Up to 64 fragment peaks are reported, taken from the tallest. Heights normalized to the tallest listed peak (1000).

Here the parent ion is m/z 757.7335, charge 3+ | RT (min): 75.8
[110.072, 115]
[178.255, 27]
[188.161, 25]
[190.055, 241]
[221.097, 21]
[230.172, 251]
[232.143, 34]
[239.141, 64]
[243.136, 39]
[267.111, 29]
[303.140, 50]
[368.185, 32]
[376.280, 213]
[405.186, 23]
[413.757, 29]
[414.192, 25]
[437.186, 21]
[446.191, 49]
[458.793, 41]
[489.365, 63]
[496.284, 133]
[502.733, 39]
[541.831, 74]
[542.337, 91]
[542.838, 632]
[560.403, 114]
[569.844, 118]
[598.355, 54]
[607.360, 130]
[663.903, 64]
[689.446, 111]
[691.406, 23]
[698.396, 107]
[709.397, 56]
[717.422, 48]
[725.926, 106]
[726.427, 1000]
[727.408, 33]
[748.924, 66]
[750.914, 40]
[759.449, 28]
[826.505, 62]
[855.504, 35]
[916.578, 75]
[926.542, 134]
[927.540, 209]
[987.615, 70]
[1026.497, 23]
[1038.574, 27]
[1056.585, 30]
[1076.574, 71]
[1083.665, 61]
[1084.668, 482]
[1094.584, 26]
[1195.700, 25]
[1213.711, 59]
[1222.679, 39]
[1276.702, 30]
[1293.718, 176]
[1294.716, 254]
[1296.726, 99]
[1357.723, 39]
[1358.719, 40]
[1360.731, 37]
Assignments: 376.280 [y1], 489.365 [y2], 560.403 [y3], 689.446 [y4], 826.505 [y5], 413.757 [y5^2], 446.191 [b5^2], 502.733 [b6^2], 437.186 [b5-H2O^2], 110.072 [imm(H)], 230.172 [intact tag]
Suggested sequence: [TMT6plex]-M[Oxidation]H[Oxidation]C[Carbamidomethyl]SNLAADALHEAIK[TMT6plex] (confidence 0.40)
Observed mass: 2270.179 Da

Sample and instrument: Organism(s): Desulfitobacterium hafniense DCB-2. Conditions of this sample: strain: DCB-2; material: cells; extract: OFF-Gel peptide fraction; fraction: 07. Peptides were generated by digestion with trypsin. The measurements used Orbitrap Fusion Lumos as the mass spectrometer and HCD for fragmentation.